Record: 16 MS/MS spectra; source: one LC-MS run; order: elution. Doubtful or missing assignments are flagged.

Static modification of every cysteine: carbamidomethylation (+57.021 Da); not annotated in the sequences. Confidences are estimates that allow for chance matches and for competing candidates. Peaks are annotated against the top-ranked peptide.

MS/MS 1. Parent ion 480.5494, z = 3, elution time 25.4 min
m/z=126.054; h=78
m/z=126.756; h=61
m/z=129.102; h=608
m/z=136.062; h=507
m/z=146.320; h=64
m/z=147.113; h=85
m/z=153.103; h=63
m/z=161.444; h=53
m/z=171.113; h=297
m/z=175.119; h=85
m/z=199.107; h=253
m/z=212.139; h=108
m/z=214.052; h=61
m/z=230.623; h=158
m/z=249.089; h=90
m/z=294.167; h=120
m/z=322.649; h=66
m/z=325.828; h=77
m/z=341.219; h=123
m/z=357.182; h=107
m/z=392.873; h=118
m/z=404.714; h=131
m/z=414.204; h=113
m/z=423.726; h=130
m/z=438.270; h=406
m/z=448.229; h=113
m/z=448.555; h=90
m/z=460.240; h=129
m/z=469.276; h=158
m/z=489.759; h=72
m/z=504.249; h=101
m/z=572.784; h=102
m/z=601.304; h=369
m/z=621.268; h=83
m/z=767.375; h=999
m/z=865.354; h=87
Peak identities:
175.119  y1 +R
504.249  y4 +SQN
601.304  y5 +P
865.354  y7 +PS(+79.97)
621.268  y10++ +TM(+15.99)K
199.107  b2 +TP
767.375  y7-H3PO4
171.113  a2
Likeliest peptide: TPTM(+15.99)KPS(+79.97)PSQNR
Certainty: very likely, 90%

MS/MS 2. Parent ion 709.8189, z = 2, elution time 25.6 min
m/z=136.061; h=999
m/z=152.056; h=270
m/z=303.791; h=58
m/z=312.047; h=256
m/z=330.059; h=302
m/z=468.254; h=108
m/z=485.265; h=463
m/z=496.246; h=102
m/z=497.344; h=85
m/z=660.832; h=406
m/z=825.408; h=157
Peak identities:
485.265  y5
496.246  b5
468.254  y5-NH3
825.408  y9-H3PO4
660.832  prec-H3PO4++
Likeliest peptide: SSIAHSSPS(+79.97)PPGSK
Certainty: long shot, 25%
Other possibilities: SSIAHSS(+79.97)PSPPGSK [long shot, 25%]; SSIAHS(+79.97)SPSPPGSK [long shot, 10%]

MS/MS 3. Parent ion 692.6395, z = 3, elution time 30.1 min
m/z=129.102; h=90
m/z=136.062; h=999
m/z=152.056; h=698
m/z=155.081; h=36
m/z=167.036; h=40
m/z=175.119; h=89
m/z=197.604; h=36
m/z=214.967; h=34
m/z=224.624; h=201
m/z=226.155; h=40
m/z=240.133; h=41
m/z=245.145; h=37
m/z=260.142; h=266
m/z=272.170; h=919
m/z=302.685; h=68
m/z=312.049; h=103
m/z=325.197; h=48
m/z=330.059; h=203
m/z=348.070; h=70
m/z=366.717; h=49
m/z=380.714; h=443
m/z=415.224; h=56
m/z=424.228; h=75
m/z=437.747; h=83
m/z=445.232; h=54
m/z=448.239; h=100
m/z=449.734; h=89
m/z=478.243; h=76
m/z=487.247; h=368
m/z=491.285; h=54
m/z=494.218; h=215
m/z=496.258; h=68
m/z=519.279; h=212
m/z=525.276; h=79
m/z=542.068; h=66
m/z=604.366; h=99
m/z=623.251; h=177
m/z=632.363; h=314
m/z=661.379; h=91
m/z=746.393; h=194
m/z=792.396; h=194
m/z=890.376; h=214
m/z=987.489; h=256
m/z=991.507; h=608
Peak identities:
175.119  y1 +R
272.170  y2 +P
623.251  y5 +PSS(+79.97)
448.239  b4
224.624  b4++
519.279  b5 +A
260.142  b5++
632.363  b6 +L
380.714  b7++ +Q
424.228  b8++ +S
991.507  b10 +SG
496.258  b10++
525.276  y5-H3PO4
890.376  y8-H3PO4
494.218  y9-H3PO4++
415.224  b8-H2O++
487.247  b10-H2O++
491.285  a5
604.366  a6
155.081  internal-GP
Likeliest peptide: RGPHALQSSGPPST(+79.97)PSS(+79.97)PR
Certainty: likely, 65%
Other possibilities: RGPHALQSSGPPS(+79.97)TPSS(+79.97)PR [long shot, 25%]

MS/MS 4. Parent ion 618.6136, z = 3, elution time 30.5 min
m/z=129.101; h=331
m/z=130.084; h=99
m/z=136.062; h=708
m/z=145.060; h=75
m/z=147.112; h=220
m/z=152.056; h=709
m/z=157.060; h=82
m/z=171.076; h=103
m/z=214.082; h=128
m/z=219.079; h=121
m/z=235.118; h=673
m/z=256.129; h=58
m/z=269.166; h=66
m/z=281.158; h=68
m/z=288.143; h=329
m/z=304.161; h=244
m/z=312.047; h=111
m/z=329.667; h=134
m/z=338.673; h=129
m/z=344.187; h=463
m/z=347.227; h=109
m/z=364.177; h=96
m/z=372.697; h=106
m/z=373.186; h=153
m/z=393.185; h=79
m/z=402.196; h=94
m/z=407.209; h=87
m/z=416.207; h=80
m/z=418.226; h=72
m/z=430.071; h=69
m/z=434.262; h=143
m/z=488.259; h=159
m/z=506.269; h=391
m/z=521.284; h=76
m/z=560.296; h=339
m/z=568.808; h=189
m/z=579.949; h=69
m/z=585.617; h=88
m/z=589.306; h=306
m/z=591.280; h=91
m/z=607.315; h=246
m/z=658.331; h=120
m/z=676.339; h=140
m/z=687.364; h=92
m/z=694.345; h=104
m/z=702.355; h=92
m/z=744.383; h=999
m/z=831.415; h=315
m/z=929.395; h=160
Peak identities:
147.112  y1 +K
347.227  y3 +SI
434.262  y4 +S
521.284  y5 +S
929.395  y9
235.118  b2 +HP
393.185  b4 +AS
506.269  b5 +L
607.315  b6 +T
304.161  b6++
694.345  b7 +S
129.101  y1-H2O
130.084  y1-NH3
687.364  y7-H3PO4
344.187  y7-H3PO4++
744.383  y8-H3PO4
372.697  y8-H3PO4++
831.415  y9-H3PO4
416.207  y9-H3PO4++
288.143  b3-H2O
488.259  b5-H2O
589.306  b6-H2O
676.339  b7-H2O
338.673  b7-H2O++
145.060  internal-SG
256.129  internal-PAS
Likeliest peptide: HPASLTSSGSSGS(+79.97)PSSSIK
Certainty: very likely, 95%

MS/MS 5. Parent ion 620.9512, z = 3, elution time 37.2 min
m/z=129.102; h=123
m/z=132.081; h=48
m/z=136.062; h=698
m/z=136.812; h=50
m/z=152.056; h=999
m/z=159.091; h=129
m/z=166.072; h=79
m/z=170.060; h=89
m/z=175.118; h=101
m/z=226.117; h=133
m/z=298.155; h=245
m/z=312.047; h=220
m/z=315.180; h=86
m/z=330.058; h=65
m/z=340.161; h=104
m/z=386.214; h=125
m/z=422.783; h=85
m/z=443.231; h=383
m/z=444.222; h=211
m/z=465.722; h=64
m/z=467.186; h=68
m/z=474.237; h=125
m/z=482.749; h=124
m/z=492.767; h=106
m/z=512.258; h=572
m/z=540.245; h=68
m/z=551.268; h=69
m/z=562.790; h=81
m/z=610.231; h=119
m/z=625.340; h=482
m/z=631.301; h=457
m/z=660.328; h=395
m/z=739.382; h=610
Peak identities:
175.118  y1 +R
386.214  y4 +PGG
443.231  y5 +G
610.231  y6 +S(+79.97)
315.180  b2 +WK
444.222  b3 +E
512.258  y6-H3PO4
625.340  y7-H3PO4
739.382  y8-H3PO4
482.749  y10-H3PO4++
660.328  y15-H3PO4++
298.155  b2-NH3
226.117  internal-PQ
340.161  internal-PQN
159.091  Imm-W
Likeliest peptide: WKEPGSGGPQNLS(+79.97)GPGGR
Certainty: near certain, 99%

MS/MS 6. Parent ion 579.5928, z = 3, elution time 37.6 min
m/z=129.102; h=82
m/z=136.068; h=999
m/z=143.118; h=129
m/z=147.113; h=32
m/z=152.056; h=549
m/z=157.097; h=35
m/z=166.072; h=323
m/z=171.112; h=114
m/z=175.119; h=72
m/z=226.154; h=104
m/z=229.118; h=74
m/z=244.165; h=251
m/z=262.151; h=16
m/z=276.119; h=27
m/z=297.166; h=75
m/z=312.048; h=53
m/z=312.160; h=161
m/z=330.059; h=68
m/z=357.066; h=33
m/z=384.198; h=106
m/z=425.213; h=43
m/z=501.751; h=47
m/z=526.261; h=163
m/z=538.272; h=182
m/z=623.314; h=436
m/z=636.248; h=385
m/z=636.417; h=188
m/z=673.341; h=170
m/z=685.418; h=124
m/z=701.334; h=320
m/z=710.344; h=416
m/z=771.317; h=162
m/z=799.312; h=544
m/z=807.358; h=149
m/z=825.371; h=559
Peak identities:
175.119  y1 +R
262.151  y2 +S
425.213  y3 +Y
526.261  y4 +T
623.314  y5 +P
312.160  y5++
710.344  y6 +S
825.371  y7 +D
636.248  b6
799.312  b7 +Y
807.358  y7-H2O
297.166  b3-H2O
384.198  b4-H3PO4
538.272  b6-H3PO4
701.334  b7-H3PO4
771.317  a7
229.118  internal-ID
Likeliest peptide: RASS(+79.97)PGYIDSPTYSR
Certainty: likely, 65%
Other possibilities: RAS(+79.97)SPGYIDSPTYSR [long shot, 30%]

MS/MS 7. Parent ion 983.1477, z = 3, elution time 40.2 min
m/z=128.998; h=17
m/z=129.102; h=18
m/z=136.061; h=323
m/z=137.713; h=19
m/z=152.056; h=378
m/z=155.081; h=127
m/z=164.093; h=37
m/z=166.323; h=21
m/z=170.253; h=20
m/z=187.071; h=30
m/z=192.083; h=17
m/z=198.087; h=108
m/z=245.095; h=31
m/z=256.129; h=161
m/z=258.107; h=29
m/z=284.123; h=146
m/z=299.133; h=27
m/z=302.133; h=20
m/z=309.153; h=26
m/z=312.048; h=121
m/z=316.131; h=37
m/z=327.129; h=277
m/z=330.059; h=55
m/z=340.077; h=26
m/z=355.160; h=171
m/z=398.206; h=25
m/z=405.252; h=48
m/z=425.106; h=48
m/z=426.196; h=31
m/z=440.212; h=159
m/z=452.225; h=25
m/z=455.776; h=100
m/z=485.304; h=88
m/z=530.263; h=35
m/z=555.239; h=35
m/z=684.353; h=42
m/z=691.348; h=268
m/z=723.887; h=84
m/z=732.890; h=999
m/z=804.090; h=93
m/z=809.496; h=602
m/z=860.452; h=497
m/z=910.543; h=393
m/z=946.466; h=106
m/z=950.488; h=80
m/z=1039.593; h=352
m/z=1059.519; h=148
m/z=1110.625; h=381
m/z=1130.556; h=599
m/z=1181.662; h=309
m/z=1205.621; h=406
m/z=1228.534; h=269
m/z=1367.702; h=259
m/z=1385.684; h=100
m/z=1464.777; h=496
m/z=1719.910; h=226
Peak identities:
485.304  y5
809.496  y8 +PAR
405.252  y8++
910.543  y9 +T
455.776  y9++
1039.593  y10 +E
1110.625  y11 +A
1181.662  y12 +A
1464.777  y15 +PGE
732.890  y15++
1719.910  y18 +PGT
860.452  y18++
1205.621  y26++
425.106  b4
1228.534  b13
129.102  y1-H2O
723.887  y15-H2O++
198.087  b3-H3PO4
327.129  b4-H3PO4
440.212  b5-H3PO4
1059.519  b12-H3PO4
530.263  b12-H3PO4++
1130.556  b13-H3PO4
1385.684  b16-H3PO4
950.488  prec-H3PO4+++
155.081  internal-PG
187.071  internal-GE
256.129  internal-PGT
258.107  internal-AGE
284.123  internal-PGE
302.133  internal-AET
355.160  internal-PGEA
426.196  internal-PGEAA
555.239  internal-PGEAAE
Likeliest peptide: S(+79.97)AGELPAAHTAAAPGTPGEAAETPARPGLAK
Certainty: very likely, 90%

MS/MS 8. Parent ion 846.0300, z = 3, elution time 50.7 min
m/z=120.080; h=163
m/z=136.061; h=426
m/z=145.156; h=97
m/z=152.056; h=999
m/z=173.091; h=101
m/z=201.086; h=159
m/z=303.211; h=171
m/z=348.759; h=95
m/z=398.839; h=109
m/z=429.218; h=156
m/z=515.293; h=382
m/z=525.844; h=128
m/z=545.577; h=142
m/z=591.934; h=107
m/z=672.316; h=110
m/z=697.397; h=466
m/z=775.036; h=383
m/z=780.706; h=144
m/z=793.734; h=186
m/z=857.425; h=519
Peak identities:
303.211  y2 +RK
515.293  y4 +PD
201.086  b2 +EA
697.397  y6-H3PO4
857.425  y7-H3PO4
429.218  y7-H3PO4++
173.091  a2
120.080  Imm-F
Likeliest peptide: EAFAQRPSS(+79.97)APDLMCLS(+79.97)PDRK
Certainty: toss-up, 50%
Other possibilities: EAFAQRPS(+79.97)SAPDLMCLS(+79.97)PDRK [toss-up, 40%]

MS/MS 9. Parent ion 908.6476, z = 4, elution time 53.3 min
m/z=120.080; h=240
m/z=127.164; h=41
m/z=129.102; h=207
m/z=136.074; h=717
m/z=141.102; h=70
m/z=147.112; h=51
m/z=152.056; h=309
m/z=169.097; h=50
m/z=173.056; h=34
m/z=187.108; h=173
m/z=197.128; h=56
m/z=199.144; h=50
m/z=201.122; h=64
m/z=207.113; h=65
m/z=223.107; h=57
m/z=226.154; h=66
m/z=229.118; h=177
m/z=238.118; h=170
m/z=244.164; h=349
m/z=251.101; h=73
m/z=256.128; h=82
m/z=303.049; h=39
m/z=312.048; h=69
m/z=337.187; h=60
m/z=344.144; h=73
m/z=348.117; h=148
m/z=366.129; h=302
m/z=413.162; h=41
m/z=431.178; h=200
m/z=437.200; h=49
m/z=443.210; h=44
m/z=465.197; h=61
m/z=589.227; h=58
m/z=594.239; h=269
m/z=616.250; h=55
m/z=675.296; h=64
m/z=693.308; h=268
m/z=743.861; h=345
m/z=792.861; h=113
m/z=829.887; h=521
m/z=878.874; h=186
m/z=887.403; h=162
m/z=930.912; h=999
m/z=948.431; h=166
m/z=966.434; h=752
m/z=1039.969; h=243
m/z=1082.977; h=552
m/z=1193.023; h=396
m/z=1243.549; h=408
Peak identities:
147.112  y1 +K
878.874  y15++
251.101  b2 +YS
366.129  b3 +D
465.197  b4 +V
594.239  b5 +E
693.308  b6 +V
948.431  b9 +PAS
129.102  y1-H2O
743.861  y13-H3PO4++
829.887  y15-H3PO4++
887.403  y16-H3PO4++
930.912  y17-H3PO4++
966.434  y18-H3PO4++
1039.969  y19-H3PO4++
348.117  b3-H2O
675.296  b6-H2O
223.107  a2
437.200  a4
141.102  internal-PA-CO
169.097  internal-PA
173.056  internal-DG
187.108  internal-SV
197.128  internal-VP
201.122  internal-VT
229.118  internal-VE
238.118  internal-PAS-H2O
256.128  internal-PAS
344.144  internal-DVE
431.178  internal-SDVE
443.210  internal-DVEV
120.080  Imm-F
136.074  Imm-Y
Likeliest peptide: YSDVEVPASVTGYSFASDGDSGTCS(+79.97)PLRHSFQK
Certainty: toss-up, 40%
Other possibilities: YSDVEVPASVTGYSFASDGDSGTCSPLRHS(+79.97)FQK [long shot, 30%]; YSDVEVPASVTGYSFASDGDS(+79.97)GTCSPLRHSFQK [long shot, 10%]; YSDVEVPASVTGYSFASDGDSGT(+79.97)CSPLRHSFQK [long shot, 5%]

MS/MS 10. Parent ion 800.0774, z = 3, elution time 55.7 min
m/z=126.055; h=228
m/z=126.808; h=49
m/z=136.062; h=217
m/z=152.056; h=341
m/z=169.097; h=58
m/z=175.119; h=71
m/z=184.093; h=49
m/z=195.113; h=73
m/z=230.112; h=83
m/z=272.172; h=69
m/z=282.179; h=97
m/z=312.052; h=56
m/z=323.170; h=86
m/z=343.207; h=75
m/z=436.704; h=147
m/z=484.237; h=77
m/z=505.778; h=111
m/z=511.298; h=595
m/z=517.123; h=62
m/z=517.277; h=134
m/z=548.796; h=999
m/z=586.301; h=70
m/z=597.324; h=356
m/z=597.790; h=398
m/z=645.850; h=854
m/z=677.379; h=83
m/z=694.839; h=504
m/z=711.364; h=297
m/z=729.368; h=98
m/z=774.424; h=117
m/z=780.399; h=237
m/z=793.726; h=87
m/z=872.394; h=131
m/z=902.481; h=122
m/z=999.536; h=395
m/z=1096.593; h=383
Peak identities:
175.119  y1 +R
343.207  y3 +PA
511.298  y5 +PA
872.394  y8 +PPS(+79.97)
436.704  y8++
597.790  y12++
694.839  y14++ +PP
729.368  b7
677.379  y7-H3PO4
774.424  y8-H3PO4
902.481  y10-H3PO4
999.536  y11-H3PO4
1096.593  y12-H3PO4
548.796  y12-H3PO4++
597.324  y13-H3PO4++
645.850  y14-H3PO4++
484.237  b5-H2O
711.364  b7-H2O
169.097  internal-AP
195.113  internal-PP
230.112  internal-TQ
282.179  internal-PLA
323.170  internal-PPGA
517.277  internal-PPPPGA
Likeliest peptide: EGTLTQVPLAPPPPGAPPS(+79.97)PAPAR
Certainty: very likely, 90%

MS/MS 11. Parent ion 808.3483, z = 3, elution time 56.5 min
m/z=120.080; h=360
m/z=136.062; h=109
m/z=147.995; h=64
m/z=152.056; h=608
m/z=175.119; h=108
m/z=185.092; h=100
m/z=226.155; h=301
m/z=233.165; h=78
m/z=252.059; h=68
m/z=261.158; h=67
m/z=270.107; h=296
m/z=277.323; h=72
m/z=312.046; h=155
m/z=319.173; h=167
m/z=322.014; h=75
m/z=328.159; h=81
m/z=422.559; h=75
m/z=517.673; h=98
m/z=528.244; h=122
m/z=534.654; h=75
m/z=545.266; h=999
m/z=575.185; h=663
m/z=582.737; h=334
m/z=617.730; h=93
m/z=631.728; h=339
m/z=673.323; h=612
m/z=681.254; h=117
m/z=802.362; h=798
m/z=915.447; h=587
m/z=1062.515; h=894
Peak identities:
175.119  y1 +R
319.173  y3 +GS
545.266  y5 +PE
673.323  y6 +Q
802.362  y7 +E
915.447  y8 +L
1062.515  y9 +F
270.107  b3 +DPG
517.673  b9++
575.185  b10++ +D
631.728  b11++ +L
681.254  b12++ +V
528.244  y5-NH3
328.159  y6-H2O++
582.737  b11-H3PO4++
185.092  a2
233.165  internal-FL-CO
261.158  internal-FL
120.080  Imm-F
Likeliest peptide: DPGMS(+79.97)QSHNDLVFLEQPEGSR
Certainty: toss-up, 50%
Other possibilities: DPGMSQS(+79.97)HNDLVFLEQPEGSR [toss-up, 50%]

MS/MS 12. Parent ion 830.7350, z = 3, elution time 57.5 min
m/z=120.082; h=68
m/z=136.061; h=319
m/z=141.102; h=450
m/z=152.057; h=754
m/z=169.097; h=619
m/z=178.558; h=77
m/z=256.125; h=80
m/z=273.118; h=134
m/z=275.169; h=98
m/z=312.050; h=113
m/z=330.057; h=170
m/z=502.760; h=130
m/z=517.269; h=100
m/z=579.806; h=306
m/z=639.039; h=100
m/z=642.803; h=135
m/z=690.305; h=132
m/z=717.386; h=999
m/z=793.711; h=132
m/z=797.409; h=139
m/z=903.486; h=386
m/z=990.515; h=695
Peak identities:
275.169  y3 +GAK
517.269  y5 +NQ
717.386  y7 +SL
903.486  y9 +SV
990.515  y10 +S
579.806  y12++ +PA
169.097  b2 +AP
797.409  b8
141.102  a2
120.082  Imm-F
Likeliest peptide: APPPLSFSSS(+79.97)PPSPASSVSLNQGAK
Certainty: toss-up, 45%
Other possibilities: APPPLSFSSSPPS(+79.97)PASSVSLNQGAK [long shot, 30%]; APPPLSFSS(+79.97)SPPSPASSVSLNQGAK [long shot, 5%]

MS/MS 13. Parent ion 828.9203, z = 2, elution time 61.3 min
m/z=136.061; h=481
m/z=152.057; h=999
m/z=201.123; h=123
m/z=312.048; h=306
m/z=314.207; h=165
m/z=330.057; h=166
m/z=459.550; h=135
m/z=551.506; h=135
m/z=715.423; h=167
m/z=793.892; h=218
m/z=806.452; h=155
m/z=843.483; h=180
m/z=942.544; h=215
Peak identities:
715.423  b7
843.483  b8 +Q
942.544  b9 +V
201.123  y2-H3PO4
314.207  y3-H3PO4
Likeliest peptide: RPPGPPLQVTSDLS(+79.97)L
Certainty: likely, 70%
Other possibilities: RPPGPPLQVTS(+79.97)DLSL [long shot, 15%]

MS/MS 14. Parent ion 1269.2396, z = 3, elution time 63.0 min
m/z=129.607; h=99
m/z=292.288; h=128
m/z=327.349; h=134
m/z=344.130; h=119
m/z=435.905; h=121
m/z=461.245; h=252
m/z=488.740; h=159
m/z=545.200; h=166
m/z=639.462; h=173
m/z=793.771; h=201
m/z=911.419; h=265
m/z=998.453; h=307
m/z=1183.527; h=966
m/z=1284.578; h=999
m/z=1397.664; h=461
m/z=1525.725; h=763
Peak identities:
461.245  y5
911.419  y9
998.453  y10 +S
1183.527  y12 +GQ
1284.578  y13 +T
1397.664  y14 +L
1525.725  y15 +Q
545.200  internal-PMDSN
Likeliest peptide: STST(+79.97)PNVHM(+15.99)VSTTAPMDSNLIQLTGQSFSTDAAGSR
Certainty: long shot, 15%
Other possibilities: S(+79.97)TSTPNVHM(+15.99)VSTTAPMDSNLIQLTGQSFSTDAAGSR [long shot, 10%]; STS(+79.97)TPNVHM(+15.99)VSTTAPMDSNLIQLTGQSFSTDAAGSR [long shot, 5%]; STSTPNVHM(+15.99)VS(+79.97)TTAPMDSNLIQLTGQSFSTDAAGSR [long shot, 5%]

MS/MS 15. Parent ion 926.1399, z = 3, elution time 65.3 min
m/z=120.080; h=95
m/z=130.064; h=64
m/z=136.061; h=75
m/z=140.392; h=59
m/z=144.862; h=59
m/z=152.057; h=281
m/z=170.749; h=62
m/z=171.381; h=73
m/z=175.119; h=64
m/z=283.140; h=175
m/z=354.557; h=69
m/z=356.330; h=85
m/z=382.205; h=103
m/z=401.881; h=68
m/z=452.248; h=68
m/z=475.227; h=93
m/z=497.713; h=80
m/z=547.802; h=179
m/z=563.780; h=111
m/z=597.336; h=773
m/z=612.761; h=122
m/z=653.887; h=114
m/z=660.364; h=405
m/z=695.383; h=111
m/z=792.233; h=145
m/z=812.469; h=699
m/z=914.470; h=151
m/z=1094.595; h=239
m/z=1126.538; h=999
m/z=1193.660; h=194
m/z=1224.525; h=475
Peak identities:
175.119  y1 +R
660.364  y6
1224.525  y11
612.761  y11++
812.469  b7
1094.595  b10 +PGQ
547.802  b10++
1193.660  b11 +V
597.336  b11++
653.887  b12++ +L
914.470  y9-H3PO4
497.713  y9-H2O++
1126.538  y11-H3PO4
563.780  y11-H3PO4++
695.383  b6-H2O
283.140  internal-PGQ
382.205  internal-VPGQ
120.080  Imm-F
Likeliest peptide: LFTHTIVPGQVLFVPDANS(+79.97)PSSTLR
Certainty: very likely, 90%

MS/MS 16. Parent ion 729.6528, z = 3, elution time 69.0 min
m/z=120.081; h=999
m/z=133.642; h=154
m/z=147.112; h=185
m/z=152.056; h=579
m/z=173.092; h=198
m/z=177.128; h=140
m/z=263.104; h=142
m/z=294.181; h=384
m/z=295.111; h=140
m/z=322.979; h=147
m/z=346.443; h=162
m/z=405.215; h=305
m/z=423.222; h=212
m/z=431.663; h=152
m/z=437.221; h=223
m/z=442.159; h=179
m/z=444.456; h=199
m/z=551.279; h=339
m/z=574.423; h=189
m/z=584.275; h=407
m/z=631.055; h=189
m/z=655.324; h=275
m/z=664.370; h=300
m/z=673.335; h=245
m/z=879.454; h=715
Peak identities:
147.112  y1 +K
294.181  y2 +F
423.222  y3 +E
551.279  y4 +Q
664.370  y5 +I
879.454  y7 +SQ
173.092  b2 +AT
405.215  y3-H2O
673.335  b7-H3PO4
263.104  internal-FD
295.111  internal-M(+15.99)F
120.081  Imm-F
Likeliest peptide: ATS(+79.97)NVFAM(+15.99)FDQSQIQEFK
Certainty: very likely, 85%
Other possibilities: AT(+79.97)SNVFAM(+15.99)FDQSQIQEFK [long shot, 5%]

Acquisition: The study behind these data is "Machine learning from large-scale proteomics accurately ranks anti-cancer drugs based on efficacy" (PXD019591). The biological material was derived from Homo sapiens. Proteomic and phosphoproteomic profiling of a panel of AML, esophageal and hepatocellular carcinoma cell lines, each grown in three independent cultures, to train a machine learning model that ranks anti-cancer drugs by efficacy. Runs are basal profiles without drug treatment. Experimental condition: material: cancer cell line. The protein sample was treated with trypsin for digestion. Note that the instrument was Q Exactive Plus.